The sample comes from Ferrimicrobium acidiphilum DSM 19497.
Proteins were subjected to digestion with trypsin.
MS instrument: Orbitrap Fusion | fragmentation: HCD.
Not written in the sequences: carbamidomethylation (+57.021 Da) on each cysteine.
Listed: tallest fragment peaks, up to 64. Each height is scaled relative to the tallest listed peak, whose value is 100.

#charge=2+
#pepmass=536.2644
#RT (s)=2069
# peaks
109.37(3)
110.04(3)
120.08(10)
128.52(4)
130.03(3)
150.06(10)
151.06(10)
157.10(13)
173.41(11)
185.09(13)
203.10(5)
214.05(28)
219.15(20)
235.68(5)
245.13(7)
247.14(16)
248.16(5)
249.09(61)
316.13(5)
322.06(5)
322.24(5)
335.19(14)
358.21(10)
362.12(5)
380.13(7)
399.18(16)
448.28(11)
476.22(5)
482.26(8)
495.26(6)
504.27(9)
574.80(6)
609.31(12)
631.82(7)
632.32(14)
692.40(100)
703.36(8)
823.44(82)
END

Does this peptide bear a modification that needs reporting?
Yes, namely oxidation on M2.

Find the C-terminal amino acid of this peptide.
Residue: lysine (K).

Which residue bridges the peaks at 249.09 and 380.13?
That is a gap of 131.04, so it matches methionine (M) (residue mass 131.04).

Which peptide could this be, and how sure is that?
TM(+15.99)MPFLSTK, probability 0.99

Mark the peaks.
{"immonium F": 120.08, "b2-CH4SO": 185.09, "internal PF": 245.13, "y2": 248.16, "b2": 249.09, "b3-CH4SO": 316.13, "y3": 335.19, "internal PFL": 358.21, "b3": 380.13, "y4": 448.28, "parent-CH4SO++": 504.27, "y6": 692.40, "y7": 823.44}

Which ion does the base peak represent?
m/z 692.40, ion y6, the last 6 residues (PFLSTK), charge 1+.

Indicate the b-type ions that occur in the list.
b2 and b3.

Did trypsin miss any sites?
No site was missed.